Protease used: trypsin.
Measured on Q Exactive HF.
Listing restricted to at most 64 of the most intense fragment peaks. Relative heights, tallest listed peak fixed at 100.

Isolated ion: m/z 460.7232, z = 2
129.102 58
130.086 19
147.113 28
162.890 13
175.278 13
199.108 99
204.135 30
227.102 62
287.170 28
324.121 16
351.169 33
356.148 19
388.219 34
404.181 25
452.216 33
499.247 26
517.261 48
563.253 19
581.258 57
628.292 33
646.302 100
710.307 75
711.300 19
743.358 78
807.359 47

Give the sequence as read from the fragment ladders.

The neutral mass of the precursor (m/z 460.7232, 2+) is 919.432 Da.

y series | from C-terminus | start H2O + H+ (19.018):
y1 147.113: +128.095 = K
y2 204.135: +57.022 = G
y3 351.169: +147.034 = M(+15.99)
y4 452.216: +101.047 = T
y5 581.258: +129.042 = E
y6 710.307: +129.049 = E
y7 807.359: +97.052 = P
Gap between the last y ion and the whole peptide (MH+): 113.08 = L/I

The peptide that matches is IPEETM(ox)GK, with a calculated mass of 919.432 Da. The steps do not tell L from I, so the letters chosen there are not shown by the ladders.

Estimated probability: 99%
Ion assignments: y6-CH4SO at 646.302, y7-CH4SO at 743.358, y6 at 710.307, y1-H2O at 129.102, y5 at 581.258, y5-CH4SO at 517.261, y7 at 807.359, y4-CH4SO at 388.219, y4 at 452.216, y3 at 351.169, y2 at 204.135, y3-CH4SO at 287.170, y1 at 147.113, y7++ at 404.181, y5-H2O at 563.253, int(PEE) at 356.148, y1-NH3 at 130.086